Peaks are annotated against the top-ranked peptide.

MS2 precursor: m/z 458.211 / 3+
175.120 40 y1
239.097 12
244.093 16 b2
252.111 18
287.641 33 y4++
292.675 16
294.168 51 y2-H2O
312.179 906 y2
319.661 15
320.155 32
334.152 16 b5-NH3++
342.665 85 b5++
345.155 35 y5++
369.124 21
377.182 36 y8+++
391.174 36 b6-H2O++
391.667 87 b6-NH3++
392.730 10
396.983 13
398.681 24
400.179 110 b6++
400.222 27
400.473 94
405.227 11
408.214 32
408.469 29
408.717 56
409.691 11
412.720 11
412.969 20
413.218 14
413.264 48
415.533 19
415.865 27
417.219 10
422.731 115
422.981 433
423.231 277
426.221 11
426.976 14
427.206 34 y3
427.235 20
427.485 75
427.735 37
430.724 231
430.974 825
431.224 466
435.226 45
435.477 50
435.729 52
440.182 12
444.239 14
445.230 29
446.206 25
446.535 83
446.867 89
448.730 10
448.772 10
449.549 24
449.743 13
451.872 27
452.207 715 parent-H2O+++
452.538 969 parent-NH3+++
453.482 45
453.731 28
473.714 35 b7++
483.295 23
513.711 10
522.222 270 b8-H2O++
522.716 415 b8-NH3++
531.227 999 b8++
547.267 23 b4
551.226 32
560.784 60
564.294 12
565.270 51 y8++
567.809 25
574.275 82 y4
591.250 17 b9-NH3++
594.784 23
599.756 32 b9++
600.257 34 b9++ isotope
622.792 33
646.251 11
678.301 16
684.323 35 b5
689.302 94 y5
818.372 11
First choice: QDRFHDFDHR - high, 99%
Share of listed intensity explained: 58%; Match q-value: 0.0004; Source protein: Scaffold attachment factor B1 (Safb, D3YXK2); Location: 765-774; Taxon: Mus musculus; Observed mass: 1371.611 Da; Order taken from the database: Q1-D2, R3-F4

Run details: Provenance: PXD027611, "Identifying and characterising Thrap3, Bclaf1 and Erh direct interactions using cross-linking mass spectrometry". The sample was prepared from Mus musculus. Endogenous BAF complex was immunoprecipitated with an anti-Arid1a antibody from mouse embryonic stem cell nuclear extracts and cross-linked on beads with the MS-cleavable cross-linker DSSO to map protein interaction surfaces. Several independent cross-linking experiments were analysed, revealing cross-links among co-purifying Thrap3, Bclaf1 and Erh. Conditions of this sample: strain: mouse embryonic stem cells; material: nuclear extract; treatment: DSSO cross-linking; extract: anti-ARID1A immunoprecipitation, high-pH reversed-phase fractionated. Proteins were digested with trypsin. Note that the data were acquired on Orbitrap Fusion Lumos with CID fragmentation.